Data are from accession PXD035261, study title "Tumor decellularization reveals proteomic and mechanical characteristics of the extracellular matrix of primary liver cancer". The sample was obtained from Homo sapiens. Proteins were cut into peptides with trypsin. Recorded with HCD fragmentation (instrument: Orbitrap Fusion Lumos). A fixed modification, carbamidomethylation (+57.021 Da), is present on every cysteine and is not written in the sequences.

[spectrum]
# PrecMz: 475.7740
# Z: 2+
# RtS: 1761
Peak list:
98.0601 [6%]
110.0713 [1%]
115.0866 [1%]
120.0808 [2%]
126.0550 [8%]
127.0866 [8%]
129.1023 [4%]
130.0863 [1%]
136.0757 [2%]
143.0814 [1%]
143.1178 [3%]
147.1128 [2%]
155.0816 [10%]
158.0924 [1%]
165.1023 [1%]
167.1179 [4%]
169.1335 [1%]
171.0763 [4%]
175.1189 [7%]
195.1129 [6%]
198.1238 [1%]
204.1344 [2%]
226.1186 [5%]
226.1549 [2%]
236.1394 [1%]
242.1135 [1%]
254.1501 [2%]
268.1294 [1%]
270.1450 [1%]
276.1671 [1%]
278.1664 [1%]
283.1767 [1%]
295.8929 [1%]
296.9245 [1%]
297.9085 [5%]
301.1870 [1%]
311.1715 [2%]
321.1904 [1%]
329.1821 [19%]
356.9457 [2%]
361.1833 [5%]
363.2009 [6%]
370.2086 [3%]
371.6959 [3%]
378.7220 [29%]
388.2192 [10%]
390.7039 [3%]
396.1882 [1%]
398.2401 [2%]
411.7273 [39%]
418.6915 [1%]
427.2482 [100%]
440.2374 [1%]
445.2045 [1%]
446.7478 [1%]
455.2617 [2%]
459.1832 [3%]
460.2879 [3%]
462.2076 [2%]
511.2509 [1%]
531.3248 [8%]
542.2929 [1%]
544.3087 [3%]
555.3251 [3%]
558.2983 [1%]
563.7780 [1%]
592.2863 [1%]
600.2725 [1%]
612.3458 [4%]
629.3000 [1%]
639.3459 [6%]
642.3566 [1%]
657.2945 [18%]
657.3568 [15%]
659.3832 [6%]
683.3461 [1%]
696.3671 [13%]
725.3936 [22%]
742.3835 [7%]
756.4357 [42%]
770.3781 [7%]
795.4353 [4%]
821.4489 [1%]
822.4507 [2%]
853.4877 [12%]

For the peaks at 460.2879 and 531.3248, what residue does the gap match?
The step is 71.0369; alanine (A) has residue mass 71.0371 and matches it.

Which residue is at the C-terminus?
Arginine [R].

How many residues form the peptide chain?
Number of residues: 9.

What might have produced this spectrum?
1. PPPQAALTR, 99%

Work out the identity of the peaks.
115.0866 is internal AA-CO; 143.0814 is internal AA; 158.0924 is y1-NH3; 167.1179 is a2; 175.1189 is y1; 195.1129 is b2; 198.1238 is internal PQ-CO; 226.1186 is internal PQ; 276.1671 is y2; 321.1904 is y6-H2O(2+); 370.2086 is y7-NH3(2+); 378.7220 is y7(2+); 427.2482 is y8(2+); 460.2879 is y4; 531.3248 is y5; 642.3566 is y6-NH3; 659.3832 is y6; 756.4357 is y7; 853.4877 is y8

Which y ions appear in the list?
y1, y2, y4, y5, y6, y7 and y8.